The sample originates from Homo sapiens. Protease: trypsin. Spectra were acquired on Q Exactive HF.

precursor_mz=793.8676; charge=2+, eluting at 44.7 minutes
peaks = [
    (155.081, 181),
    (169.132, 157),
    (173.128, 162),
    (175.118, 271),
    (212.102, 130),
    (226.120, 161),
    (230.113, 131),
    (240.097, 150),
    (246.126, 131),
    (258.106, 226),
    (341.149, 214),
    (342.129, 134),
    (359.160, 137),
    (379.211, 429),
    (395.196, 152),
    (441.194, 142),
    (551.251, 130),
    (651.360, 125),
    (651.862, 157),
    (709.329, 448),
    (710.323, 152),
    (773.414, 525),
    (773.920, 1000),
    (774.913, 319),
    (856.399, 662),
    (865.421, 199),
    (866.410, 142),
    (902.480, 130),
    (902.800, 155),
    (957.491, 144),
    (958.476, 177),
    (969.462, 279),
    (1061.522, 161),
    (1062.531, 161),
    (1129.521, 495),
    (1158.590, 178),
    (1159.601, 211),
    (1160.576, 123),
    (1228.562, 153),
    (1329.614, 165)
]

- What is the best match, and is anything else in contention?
  QETVC(cam)IFGTGDFGR
Posterior probability: 0.99

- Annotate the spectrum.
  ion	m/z
y1	175.12
a2	230.11
b2-H2O	240.10
b2	258.11
b3-H2O	341.15
b3-NH3	342.13
b3	359.16
y3	379.21
b4-NH3	441.19
y5	551.25
y7	709.33
y8	856.40
y9	969.46
y10	1129.52
y11	1228.56
y12	1329.61

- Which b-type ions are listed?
  b2 and b3.

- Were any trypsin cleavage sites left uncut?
  Missed sites: 0.

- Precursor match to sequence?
  The calculated value is m/z 793.8670, and the resulting error is +0.7 ppm.

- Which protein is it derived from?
  Metalloreductase STEAP4 (STEAP4, Q687X5), residues 19 to 32.